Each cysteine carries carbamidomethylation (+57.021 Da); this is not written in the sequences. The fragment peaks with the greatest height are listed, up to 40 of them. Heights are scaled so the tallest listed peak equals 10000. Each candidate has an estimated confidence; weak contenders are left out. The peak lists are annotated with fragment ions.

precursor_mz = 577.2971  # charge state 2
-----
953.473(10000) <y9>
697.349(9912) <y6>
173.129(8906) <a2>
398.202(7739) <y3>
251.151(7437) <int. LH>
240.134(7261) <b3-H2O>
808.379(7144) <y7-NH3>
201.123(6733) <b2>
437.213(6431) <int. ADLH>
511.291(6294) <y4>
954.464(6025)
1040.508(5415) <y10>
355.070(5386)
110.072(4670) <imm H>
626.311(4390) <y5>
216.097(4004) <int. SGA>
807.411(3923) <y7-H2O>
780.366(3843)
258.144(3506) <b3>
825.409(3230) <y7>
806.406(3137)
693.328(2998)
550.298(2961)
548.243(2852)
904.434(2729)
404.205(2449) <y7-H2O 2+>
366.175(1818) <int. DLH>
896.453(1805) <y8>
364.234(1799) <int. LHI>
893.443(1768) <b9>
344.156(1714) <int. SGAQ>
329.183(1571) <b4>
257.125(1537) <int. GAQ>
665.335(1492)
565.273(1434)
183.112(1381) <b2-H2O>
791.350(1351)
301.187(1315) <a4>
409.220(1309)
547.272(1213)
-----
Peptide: LSGAQADLHIE
Reliability: 0.99
PTMs: none; Chemical formula: C49H80N14O18; Calculated monoisotopic mass: 1152.5775 Da; Precursor error: +1.9 ppm; Intensity explained: 77%; Protein match: Persulfide dioxygenase ETHE1, mitochondrial (ETHE1, O95571); Residues: 105-115; Species: Homo sapiens; Neutral mass: 1152.580 Da

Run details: Source species: Homo sapiens. Tandem mass spectra were obtained by HCD.